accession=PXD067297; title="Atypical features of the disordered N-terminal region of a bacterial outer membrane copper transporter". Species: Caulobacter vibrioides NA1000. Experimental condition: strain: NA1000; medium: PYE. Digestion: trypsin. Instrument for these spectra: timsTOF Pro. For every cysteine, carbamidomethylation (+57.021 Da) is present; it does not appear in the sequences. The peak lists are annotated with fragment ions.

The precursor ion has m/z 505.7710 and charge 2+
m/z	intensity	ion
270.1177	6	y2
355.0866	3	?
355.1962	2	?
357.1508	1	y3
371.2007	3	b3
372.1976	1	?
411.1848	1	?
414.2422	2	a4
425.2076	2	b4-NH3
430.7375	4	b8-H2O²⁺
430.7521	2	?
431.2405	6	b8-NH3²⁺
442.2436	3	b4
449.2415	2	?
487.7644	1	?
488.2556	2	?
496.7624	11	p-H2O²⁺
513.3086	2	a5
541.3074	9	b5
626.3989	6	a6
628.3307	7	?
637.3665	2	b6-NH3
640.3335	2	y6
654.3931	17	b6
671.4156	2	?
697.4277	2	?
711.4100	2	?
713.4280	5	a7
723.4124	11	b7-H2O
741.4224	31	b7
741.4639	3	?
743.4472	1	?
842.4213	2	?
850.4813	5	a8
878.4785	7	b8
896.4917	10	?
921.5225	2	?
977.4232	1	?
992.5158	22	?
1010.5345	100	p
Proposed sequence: RVDAVISHN (0.99)
Mods: none | Molecular formula: C42H71N15O14 | Monoisotopic mass: 1009.5305 Da | Backbone bonds with an ion: 6 of 8 | Protein match: Host cell attachment protein (CCNA_02604, A0A0H3CAZ2) | Residues: 72-80 | Precursor neutral mass: 1009.527 Da | Order not shown by the fragments: R1-D3